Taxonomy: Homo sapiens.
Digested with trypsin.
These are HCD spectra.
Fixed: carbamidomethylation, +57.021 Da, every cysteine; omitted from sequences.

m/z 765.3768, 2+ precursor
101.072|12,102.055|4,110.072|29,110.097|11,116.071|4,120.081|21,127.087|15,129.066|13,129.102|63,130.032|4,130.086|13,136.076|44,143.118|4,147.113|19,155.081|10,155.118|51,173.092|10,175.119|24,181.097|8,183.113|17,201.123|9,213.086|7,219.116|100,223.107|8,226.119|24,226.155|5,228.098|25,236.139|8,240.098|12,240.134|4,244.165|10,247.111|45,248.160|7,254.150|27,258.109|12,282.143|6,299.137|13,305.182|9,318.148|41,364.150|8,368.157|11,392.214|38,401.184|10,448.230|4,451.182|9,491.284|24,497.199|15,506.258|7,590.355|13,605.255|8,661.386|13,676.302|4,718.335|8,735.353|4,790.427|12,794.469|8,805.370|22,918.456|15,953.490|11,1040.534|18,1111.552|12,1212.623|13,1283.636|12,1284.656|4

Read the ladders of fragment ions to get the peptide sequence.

At charge 2+, a precursor m/z of 765.3768 gives a neutral mass of 1528.739 Da.

The y ladder begins at 19.018 (water plus a proton) and is read from the C-terminus:
y1 147.113: +128.095 = K
y2 248.160: +101.047 = T
y3 305.182: +57.022 = G
y4 392.214: +87.032 = S
y5 491.284: +99.070 = V
y6 590.355: +99.071 = V
y7 661.386: +71.031 = A
y8 790.427: +129.041 = E
y9 953.490: +163.063 = Y
y10 1040.534: +87.044 = S
y11 1111.552: +71.018 = A
y13 1283.636: +172.084 = a mass that would fit A + T
MH+ exceeds the last y ion by 246.11, corresponding to a mass that would fit M(+15.99) + V

b-ion ladder, read starting at the N-terminus, from a single proton (1.007):
b2 247.111: +246.104 = a mass that would fit M(+15.99) + V
b3 318.148: +71.037 = A

Joining the ladders at b 318.148 and y 1111.552: 101.05 = T

Together the steps give [246.104]ATASYEAVVSGTK, with each open stretch written as its mass.

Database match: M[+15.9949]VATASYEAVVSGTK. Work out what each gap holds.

M[+15.9949]V weighs 246.104, for the gap of 246.104.
The whole peptide comes to 1528.744 Da, against 1528.739 measured.

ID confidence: 99%
Fragment matches:
a2: 219.116
y1-18: 129.102
b2: 247.111
Y immonium: 136.076
b3: 318.148
y4: 392.214
b3-64: 254.150
y5: 491.284
b8-64: 805.370
y1: 147.113
y10: 1040.534
b2-64: 183.113
y7: 661.386
y6: 590.355
y12: 1212.623
y1-17: 130.086
y11: 1111.552
y13: 1283.636
y8: 790.427
y9: 953.490
b4-18: 401.184
int(AT-18): 155.081
int(AT): 173.092
y3: 305.182
int(ASYE): 451.182
int(YEA): 364.150
y2: 248.160
E immonium: 102.055